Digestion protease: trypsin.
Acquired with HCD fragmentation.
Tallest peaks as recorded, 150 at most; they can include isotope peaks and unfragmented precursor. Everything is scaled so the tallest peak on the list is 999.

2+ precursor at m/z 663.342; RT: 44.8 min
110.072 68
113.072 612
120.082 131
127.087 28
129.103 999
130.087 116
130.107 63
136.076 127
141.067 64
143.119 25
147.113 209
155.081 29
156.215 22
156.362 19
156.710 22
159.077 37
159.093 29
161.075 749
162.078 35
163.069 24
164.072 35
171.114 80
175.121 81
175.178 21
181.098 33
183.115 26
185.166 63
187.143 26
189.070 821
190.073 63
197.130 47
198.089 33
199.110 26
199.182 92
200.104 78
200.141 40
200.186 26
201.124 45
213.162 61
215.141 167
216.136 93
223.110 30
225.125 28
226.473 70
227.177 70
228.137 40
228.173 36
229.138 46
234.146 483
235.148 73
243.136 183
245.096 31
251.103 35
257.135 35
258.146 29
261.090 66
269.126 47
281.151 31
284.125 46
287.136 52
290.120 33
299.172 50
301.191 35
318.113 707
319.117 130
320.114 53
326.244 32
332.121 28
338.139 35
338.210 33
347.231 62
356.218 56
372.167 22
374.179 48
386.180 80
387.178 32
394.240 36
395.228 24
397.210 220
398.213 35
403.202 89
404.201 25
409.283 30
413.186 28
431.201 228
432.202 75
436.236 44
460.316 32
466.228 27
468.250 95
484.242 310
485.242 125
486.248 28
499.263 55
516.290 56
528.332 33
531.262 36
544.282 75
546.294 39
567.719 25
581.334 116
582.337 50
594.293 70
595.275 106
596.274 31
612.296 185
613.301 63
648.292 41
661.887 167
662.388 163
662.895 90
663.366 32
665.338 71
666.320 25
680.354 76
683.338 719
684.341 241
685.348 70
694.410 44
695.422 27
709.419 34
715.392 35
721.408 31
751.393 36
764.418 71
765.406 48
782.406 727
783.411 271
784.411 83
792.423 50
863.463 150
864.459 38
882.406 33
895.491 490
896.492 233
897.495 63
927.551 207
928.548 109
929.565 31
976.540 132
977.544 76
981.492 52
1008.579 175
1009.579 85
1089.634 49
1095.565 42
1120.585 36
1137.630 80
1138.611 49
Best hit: GMELLVAQSYSK
Estimated probability: 99%
Alternative assignments: none
Formula: C58H96N14O19S
Explained intensity: 69%
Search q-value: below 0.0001
Peak identities: 129.10 -> y_1-H2O; 189.07 -> b_2; 161.08 -> a_2; 782.41 -> y_7; 683.34 -> y_6; 318.11 -> b_3; 895.49 -> y_8; 234.15 -> y_2; 484.24 -> y_4; 783.41 -> y_7 13C; 684.34 -> y_6 13C; 896.49 -> y_8 13C; 431.20 -> b_4; 397.21 -> y_3; 147.11 -> y_1; 612.30 -> y_5; 243.14 -> EL internal; 1008.58 -> y_9; 215.14 -> EL-CO internal; 319.12 -> b_3 13C; 136.08 -> Imm-Y; 485.24 -> y_4 13C; 130.09 -> y_1-NH3; 595.28 -> y_5-NH3; 216.14 -> y_2-H2O; 199.18 -> LL-CO internal; 403.20 -> a_4; 1009.58 -> y_9 13C; 784.41 -> y_7 13C2; 171.11 -> VA internal; 200.10 -> AQ internal; 432.20 -> b_4 13C; 544.28 -> b_5; 235.15 -> y_2 13C; 227.18 -> LL internal; 594.29 -> y_5-H2O; 685.35 -> y_6 13C2; 261.09 -> ME internal; 130.11 -> y_1-H2O 13C; 897.50 -> y_8 13C2; 185.17 -> LV-CO internal; 613.30 -> y_5 13C; 190.07 -> b_2 13C; 213.16 -> LV internal; 356.22 -> ELL internal; 516.29 -> a_5; 287.14 -> AQS internal; 299.17 -> VAQ internal; 374.18 -> MEL internal; 269.13 -> AQS-H2O internal; 1120.59 -> y_10-NH3; 162.08 -> a_2 13C; 398.21 -> y_3 13C; 338.14 -> SYS internal; 251.10 -> SY internal; 290.12 -> a_3; 338.21 -> ELL-H2O internal; 326.24 -> LLV internal; 596.27 -> y_5-NH3 13C; 223.11 -> SY-CO internal; 225.13 -> EL-H2O internal; 486.25 -> y_4 13C2; 413.19 -> b_4-H2O; 466.23 -> y_4-H2O; 200.19 -> LL-CO internal 13C; 143.12 -> VA-CO internal